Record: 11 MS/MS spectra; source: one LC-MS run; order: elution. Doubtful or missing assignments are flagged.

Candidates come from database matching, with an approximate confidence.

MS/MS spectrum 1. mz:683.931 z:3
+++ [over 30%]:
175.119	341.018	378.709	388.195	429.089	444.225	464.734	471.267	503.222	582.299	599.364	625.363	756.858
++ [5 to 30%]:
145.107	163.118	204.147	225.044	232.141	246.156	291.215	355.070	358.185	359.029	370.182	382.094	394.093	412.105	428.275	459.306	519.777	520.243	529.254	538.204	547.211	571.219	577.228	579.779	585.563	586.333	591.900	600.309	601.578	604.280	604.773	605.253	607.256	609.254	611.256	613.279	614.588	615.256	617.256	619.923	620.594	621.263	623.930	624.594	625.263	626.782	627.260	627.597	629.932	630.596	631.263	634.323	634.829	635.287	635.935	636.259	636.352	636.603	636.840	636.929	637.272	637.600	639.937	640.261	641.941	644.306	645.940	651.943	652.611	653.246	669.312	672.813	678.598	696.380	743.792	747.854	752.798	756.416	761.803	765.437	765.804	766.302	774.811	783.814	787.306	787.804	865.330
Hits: unidentified

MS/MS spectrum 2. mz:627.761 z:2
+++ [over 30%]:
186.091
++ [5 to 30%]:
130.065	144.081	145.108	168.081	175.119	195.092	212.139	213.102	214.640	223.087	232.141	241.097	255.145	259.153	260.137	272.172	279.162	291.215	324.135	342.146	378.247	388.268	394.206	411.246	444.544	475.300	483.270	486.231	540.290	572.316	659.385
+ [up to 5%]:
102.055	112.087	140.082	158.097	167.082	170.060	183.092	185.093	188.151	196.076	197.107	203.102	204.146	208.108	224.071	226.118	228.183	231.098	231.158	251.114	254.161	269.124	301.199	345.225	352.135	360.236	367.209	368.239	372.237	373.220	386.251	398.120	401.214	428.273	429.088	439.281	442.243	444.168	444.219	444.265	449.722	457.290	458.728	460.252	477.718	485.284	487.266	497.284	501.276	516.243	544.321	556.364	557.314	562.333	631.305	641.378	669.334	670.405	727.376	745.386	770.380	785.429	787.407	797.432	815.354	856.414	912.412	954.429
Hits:
* [iTRAQ4plex]-QS[Phospho]GYS[Phospho]RPR, probability 30%
* [iTRAQ4plex]-QS[Phospho]GY[Phospho]SRPR, probability 15%
* [iTRAQ4plex]-QSGY[Phospho]S[Phospho]RPR, probability 5%
The doubt is over which residue is modified.
Explained peaks for the first candidate: 112.09 immonium R-17, 145.11 cleaved tag, 175.12 y1, 254.16 y2-18, 255.15 y2-17, 272.17 y2, 411.25 y3-17, 428.27 y3, 815.35 y6

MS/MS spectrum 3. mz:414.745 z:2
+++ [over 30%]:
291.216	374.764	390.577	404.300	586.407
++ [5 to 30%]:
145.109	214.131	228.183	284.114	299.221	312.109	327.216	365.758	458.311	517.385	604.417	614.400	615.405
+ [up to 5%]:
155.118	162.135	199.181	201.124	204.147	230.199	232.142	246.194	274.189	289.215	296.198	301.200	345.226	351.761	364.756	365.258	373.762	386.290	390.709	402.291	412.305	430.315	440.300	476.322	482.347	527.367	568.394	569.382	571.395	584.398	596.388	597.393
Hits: unassigned

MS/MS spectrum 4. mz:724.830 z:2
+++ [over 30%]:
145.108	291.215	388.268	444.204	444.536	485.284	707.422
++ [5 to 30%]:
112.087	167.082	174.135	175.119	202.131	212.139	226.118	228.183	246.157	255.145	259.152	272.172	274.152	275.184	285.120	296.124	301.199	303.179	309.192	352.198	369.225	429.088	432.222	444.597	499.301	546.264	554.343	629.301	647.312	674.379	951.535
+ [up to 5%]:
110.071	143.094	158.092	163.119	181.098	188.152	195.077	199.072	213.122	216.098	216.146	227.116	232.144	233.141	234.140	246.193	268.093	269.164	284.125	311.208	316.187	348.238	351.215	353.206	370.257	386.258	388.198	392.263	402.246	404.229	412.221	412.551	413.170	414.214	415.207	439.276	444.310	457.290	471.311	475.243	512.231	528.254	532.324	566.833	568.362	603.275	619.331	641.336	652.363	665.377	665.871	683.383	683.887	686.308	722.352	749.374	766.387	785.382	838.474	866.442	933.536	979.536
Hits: unassigned

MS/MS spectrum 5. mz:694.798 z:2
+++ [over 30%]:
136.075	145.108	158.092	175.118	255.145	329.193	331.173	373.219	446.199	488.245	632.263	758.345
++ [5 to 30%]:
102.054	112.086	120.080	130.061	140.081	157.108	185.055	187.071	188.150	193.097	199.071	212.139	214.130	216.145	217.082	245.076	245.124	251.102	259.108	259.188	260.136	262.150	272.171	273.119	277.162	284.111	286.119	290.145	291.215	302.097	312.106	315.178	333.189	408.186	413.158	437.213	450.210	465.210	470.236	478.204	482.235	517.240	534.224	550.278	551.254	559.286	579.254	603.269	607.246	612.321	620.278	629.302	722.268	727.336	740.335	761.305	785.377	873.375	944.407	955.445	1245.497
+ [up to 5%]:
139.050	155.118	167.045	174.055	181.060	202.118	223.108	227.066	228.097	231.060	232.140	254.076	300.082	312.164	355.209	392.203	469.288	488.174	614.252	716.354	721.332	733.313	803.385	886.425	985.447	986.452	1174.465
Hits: unassigned

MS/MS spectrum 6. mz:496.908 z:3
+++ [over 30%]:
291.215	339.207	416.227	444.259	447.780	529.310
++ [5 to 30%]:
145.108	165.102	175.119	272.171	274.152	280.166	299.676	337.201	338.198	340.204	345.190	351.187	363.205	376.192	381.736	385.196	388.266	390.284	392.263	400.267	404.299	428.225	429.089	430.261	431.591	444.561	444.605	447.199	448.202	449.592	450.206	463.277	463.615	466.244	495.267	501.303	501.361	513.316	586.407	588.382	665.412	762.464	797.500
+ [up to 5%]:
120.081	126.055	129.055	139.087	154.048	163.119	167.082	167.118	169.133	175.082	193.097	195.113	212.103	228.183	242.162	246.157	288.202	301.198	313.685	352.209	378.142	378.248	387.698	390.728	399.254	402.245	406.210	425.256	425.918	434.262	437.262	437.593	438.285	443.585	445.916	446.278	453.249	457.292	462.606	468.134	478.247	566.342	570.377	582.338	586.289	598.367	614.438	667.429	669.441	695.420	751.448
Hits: no confident match

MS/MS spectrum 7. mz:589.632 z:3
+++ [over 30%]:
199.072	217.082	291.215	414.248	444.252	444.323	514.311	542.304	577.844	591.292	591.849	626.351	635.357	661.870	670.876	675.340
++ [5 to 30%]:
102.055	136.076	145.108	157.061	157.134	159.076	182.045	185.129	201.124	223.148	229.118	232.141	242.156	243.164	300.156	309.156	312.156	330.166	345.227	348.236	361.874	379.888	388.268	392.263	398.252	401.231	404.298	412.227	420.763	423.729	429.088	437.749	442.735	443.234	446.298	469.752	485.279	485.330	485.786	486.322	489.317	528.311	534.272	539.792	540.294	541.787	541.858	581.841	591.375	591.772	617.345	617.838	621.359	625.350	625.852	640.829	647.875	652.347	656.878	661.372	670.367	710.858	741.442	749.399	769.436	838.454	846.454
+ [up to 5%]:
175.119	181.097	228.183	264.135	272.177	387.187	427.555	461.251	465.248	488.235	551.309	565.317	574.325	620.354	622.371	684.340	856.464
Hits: unknown

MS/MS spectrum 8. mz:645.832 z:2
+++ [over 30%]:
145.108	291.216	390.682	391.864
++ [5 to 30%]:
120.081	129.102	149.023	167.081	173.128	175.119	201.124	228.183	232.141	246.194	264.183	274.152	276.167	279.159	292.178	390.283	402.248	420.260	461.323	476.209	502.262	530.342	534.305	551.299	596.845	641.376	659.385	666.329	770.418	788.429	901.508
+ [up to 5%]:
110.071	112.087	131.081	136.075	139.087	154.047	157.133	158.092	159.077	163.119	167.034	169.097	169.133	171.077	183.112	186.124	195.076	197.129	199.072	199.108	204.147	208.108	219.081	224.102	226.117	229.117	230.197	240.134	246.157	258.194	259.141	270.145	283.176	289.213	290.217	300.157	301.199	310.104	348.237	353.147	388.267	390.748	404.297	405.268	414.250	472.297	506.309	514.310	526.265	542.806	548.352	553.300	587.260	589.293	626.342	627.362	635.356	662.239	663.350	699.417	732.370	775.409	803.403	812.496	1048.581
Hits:
* [iTRAQ4plex]-FLEES[Phospho]AVK[iTRAQ4plex], probability 95%
Explained peaks: 120.08 immonium F, 264.18 a1, 291.22 y1, 292.18 b1, 390.28 y2, 405.27 b2, 461.32 y3, 506.31 a3, 530.34 y4-98, 534.31 b3, 596.85 prec-98(2+), 635.36 a4, 659.39 y5-98, 663.35 b4, 732.37 b5-98, 788.43 y6-98, 803.40 b6-98, 901.51 y7-98

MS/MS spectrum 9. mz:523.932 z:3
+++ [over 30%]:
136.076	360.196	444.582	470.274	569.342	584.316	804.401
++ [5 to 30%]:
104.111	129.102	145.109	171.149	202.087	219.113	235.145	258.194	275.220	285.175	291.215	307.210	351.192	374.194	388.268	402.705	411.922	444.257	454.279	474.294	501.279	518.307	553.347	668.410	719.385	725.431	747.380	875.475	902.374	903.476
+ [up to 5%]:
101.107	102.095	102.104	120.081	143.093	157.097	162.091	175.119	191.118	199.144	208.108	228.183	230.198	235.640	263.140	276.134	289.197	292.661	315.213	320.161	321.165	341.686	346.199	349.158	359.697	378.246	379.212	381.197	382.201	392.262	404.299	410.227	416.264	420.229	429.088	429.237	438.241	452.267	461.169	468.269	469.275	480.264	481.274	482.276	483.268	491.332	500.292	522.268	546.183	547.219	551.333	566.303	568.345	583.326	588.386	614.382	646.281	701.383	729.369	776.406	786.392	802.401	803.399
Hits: no reliable match

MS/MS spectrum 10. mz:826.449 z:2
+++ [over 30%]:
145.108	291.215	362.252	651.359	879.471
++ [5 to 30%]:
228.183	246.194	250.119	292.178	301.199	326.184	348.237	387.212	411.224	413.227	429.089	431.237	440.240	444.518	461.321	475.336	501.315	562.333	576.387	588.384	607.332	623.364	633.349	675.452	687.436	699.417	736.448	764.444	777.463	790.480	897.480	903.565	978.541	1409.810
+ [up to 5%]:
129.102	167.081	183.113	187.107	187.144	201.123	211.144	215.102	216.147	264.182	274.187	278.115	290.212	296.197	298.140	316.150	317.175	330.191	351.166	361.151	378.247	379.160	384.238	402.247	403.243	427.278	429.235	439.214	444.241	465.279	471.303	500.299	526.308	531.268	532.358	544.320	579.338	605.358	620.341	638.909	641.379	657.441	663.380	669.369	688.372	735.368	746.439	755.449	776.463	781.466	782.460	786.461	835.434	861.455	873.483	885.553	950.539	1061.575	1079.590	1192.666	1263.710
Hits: none found

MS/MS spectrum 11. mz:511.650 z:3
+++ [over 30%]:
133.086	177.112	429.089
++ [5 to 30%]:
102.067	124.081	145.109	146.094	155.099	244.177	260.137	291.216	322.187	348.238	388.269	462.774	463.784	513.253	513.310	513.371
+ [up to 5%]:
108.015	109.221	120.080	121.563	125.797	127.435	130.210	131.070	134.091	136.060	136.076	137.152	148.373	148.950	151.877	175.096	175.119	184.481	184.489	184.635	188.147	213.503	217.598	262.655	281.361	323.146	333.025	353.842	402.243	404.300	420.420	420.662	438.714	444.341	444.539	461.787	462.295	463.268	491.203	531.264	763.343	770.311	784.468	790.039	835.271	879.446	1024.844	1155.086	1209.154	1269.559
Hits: unidentified

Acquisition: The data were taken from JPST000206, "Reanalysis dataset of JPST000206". Organism of origin: Homo sapiens. Sample conditions: strain: HCT116; material: cells; extract: IMAC phosphopeptide enrichment; itraq mix: metastatic clone (116, 117) and non-metastatic parent clone (114, 115). Proteins were proteolysed with trypsin. Analysis was carried out on LTQ Orbitrap Velos.